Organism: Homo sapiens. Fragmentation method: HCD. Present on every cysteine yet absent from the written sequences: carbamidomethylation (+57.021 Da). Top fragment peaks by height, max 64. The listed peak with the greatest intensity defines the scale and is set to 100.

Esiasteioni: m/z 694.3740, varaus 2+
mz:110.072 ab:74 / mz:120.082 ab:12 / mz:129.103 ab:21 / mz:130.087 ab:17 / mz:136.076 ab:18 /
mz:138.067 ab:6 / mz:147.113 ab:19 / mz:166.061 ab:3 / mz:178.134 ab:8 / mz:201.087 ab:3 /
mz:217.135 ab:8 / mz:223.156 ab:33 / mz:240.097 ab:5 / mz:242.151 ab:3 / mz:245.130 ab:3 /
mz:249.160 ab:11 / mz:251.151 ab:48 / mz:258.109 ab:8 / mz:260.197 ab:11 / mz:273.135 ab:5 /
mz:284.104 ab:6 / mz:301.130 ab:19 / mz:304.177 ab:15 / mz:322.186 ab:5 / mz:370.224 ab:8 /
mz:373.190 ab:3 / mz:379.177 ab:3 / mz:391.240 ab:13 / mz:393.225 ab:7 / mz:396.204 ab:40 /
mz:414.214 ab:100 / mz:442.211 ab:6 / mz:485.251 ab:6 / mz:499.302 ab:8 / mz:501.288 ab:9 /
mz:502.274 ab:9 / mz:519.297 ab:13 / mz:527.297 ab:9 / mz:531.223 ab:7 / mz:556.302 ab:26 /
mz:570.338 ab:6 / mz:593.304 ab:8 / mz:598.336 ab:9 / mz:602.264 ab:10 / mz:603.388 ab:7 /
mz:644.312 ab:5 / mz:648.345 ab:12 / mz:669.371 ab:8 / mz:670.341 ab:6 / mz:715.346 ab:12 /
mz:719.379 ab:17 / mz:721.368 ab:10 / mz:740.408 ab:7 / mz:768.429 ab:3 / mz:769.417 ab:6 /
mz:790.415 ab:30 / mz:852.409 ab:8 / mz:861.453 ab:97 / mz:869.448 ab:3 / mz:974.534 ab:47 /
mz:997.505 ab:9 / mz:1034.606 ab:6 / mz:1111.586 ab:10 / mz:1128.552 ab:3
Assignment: LYHLAAAEQMLK
Assignment confidence: near certain, 99%
Chemical formula: C63H102N16O17S; Mass error: +0.4 ppm; Precursor neutral mass: 1386.733 Da; Order not fixed by the main ion series: L1-Y2
Assigned peaks: 147.11 is y1 +K; 260.20 is y2 +L; 391.24 is y3 +M; 519.30 is y4 +Q; 648.35 is y5 +E; 719.38 is y6 +A; 790.42 is y7 +A; 861.45 is y8 +A; 974.53 is y9 +L; 1111.59 is y10 +H; 556.30 is y10++; 414.21 is b3 +LYH; 527.30 is b4 +L; 598.34 is b5 +A; 669.37 is b6 +A; 740.41 is b7 +A; 869.45 is b8 +E; 997.51 is b9 +Q; 1128.55 is b10 +M; 129.10 is y1-H2O; 130.09 is y1-NH3; 501.29 is y4-H2O; 502.27 is y4-NH3; 396.20 is b3-H2O; 249.16 is a2; 499.30 is a4; 570.34 is a5; 201.09 is int AE; 217.14 is int ML-CO; 223.16 is int HL-CO; 240.10 is int EQ-H2O; 245.13 is int ML; 251.15 is int HL; 258.11 is int EQ; 273.14 is int YH-CO; 301.13 is int YH; 322.19 is int HLA; 373.19 is int QML; 393.23 is int HLAA; 485.25 is int YHLA; 110.07 is Imm-H; 136.08 is Imm-Y